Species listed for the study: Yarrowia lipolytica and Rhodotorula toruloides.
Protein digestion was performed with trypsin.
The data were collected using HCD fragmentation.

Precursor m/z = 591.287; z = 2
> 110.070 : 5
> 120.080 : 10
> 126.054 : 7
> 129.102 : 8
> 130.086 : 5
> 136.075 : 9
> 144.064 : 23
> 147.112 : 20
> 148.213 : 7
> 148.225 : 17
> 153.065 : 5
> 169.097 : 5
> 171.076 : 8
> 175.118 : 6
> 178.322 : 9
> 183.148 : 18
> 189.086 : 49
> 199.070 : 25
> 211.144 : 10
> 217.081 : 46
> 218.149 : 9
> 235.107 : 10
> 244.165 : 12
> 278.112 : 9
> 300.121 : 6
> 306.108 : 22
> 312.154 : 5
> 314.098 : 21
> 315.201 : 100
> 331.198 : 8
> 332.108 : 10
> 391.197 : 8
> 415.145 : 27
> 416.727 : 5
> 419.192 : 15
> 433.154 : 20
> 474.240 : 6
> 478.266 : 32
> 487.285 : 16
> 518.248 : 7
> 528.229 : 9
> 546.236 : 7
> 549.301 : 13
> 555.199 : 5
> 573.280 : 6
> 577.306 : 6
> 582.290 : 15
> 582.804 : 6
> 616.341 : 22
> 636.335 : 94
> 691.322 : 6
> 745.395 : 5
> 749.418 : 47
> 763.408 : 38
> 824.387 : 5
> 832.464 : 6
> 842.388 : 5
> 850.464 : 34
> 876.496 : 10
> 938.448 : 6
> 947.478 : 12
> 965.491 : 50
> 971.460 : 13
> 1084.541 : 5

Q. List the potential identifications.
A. DTDTLSAYPAK
Chance of being right: 0.99

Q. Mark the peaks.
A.
129.102 y1-18
130.086 y1-17
136.075 immonium Y
147.112 y1
169.097 internal-PA
189.086 a2
199.070 b2-18
217.081 b2
218.149 y2
235.107 internal-AY
314.098 b3-18
315.201 y3
332.108 b3
415.145 b4-18
416.727 y8-18(2+)
419.192 internal-SAYP
433.154 b4
474.240 y9-18(2+)
478.266 y4
528.229 b5-18
546.236 b5
549.301 y5
636.335 y6
749.418 y7
850.464 y8
947.478 y9-18
965.491 y9